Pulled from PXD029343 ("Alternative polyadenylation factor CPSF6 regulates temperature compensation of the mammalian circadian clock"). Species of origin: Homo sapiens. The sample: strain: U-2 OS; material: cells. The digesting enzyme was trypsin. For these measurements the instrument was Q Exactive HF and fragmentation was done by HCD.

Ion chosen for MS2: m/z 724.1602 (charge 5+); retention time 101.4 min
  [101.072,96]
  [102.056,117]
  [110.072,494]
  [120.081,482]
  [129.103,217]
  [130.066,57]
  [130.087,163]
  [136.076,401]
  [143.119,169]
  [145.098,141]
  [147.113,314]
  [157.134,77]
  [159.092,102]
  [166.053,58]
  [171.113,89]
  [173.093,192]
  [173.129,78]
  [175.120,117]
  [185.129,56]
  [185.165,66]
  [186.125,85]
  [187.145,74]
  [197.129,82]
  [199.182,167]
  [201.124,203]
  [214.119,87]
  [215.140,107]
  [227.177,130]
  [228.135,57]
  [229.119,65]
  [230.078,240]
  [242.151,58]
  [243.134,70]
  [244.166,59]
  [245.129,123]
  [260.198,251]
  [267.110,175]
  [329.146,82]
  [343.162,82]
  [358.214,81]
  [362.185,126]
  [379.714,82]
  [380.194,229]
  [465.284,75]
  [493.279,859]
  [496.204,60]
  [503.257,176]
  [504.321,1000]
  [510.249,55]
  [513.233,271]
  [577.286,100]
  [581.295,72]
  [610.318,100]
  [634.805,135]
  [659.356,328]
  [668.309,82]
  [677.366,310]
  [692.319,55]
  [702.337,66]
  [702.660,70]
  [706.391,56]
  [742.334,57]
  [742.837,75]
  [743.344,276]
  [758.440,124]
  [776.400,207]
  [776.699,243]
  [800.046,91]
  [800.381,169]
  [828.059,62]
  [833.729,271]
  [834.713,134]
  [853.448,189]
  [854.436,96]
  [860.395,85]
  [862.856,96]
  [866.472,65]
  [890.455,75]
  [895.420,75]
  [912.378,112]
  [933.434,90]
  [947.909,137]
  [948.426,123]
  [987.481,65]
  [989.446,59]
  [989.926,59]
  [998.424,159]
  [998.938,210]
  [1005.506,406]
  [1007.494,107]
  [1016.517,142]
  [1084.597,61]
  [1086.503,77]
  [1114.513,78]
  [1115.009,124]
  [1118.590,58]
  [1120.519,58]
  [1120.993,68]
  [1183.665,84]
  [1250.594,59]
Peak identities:
ion	m/z
y1 +K	147.113
y2 +L	260.198
y4 +PF	504.321
y7 +FSD	853.448
y8 +Y	1016.517
y9^2 +H	577.286
y10^2 +D	634.805
y11^2 +N(deam)	692.319
y12^2 +T	742.837
y15^2 +FYA	933.434
y16^3 +H	668.309
y19^2 +GPA	1114.513
y19^3	743.344
y21^3 +AV	800.046
y22^3 +T	833.729
b2 +HE	267.110
b3 +L	380.194
b4 +L	493.279
b6 +PS	677.366
b9 +VND	1005.506
b9^2	503.257
b10 +I	1118.590
b11^2 +T	610.318
y1-H2O	129.103
y1-NH3	130.087
y10-H2O	1250.594
b3-H2O	362.185
b6-H2O	659.356
b7-H2O^2	379.714
a4	465.284
internal AV-CO	143.119
internal TA-CO	145.098
internal AV	171.113
internal TA	173.093
internal VN-CO	186.125
internal IT-CO	187.145
internal IT-H2O	197.129
internal LL-CO	199.182
internal DI-CO	201.124
internal VN	214.119
internal IT	215.140
internal LL	227.177
internal AVG	228.135
internal DI	229.119
internal ND	230.078
internal EL	243.134
internal PF	245.129
internal VND	329.146
internal NDI	343.162
internal PFL	358.214
internal PSVND	513.233
Imm-E	102.056
Imm-H	110.072
Imm-F	120.081
Imm-Y	136.076
y21^3 isotope	800.381
y19^2 isotope	1115.009
Suggested sequence: HELLPSVNDITAVGPAHFYATN(deam)DHYFSDPFLK
Reliability: good, 95%
Close rivals: none found
Cleavages seen: 19 of 31
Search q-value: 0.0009
Source protein: Serum paraoxonase/arylesterase 2 (PON2, Q15165)
Protein's organism: Homo sapiens